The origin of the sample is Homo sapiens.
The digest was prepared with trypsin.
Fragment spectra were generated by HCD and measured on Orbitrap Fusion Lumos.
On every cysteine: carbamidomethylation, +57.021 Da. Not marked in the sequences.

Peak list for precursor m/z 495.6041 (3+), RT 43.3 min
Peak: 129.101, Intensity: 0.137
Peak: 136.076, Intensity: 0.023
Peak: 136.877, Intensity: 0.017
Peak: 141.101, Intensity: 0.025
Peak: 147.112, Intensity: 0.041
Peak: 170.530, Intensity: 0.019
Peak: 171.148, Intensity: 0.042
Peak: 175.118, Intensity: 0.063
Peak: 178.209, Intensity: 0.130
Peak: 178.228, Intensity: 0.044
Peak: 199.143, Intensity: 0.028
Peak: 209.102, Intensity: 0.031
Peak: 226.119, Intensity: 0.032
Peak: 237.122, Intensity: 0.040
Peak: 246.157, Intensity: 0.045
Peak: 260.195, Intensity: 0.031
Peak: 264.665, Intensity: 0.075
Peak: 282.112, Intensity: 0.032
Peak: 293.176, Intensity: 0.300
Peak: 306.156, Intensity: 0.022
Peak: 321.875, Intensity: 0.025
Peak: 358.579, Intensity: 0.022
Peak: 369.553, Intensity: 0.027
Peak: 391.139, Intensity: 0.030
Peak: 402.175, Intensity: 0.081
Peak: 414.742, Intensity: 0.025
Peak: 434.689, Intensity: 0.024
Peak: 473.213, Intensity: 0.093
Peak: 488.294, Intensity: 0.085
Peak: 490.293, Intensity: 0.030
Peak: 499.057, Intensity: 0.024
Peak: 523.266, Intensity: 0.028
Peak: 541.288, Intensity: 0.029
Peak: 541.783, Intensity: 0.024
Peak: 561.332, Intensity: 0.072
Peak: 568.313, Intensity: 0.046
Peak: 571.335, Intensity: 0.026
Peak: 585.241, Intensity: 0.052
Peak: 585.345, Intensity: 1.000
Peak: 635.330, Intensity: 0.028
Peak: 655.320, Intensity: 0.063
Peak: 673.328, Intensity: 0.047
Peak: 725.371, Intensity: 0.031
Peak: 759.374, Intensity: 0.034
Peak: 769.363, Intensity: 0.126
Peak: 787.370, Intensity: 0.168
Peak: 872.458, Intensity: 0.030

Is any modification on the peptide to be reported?
Yes. To report: a diglycine remnant of ubiquitin on K10.

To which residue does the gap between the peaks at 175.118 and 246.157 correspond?
Gap 71.039: alanine (A), residue mass 71.037.

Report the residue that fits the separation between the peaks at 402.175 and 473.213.
The gap comes to 71.038. The residue that fits is alanine (A), residue mass 71.037.

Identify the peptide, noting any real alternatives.
1. TYHALSNLPK[GG]AR (99%)

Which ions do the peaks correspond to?
175.118 (y1), 246.157 (y2), 488.294 (y3), 585.345 (y4), 293.176 (y4^2+), 402.175 (b3), 473.213 (b4), 673.328 (b6), 787.370 (b7), 568.313 (y4-NH3), 655.320 (b6-H2O), 769.363 (b7-H2O), 237.122 (a2), 759.374 (a7), 209.102 (int HA), 136.076 (imm Y)

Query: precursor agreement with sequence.
Using the theoretical m/z of 495.6038, one obtains an error of +0.6 ppm.

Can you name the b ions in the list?
b3, b4, b6 and b7.

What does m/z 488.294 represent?
Peak m/z 488.294 -> y3: the last 3 residues (KAR), charge 1+.

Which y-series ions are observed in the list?
y1, y2, y3 and y4.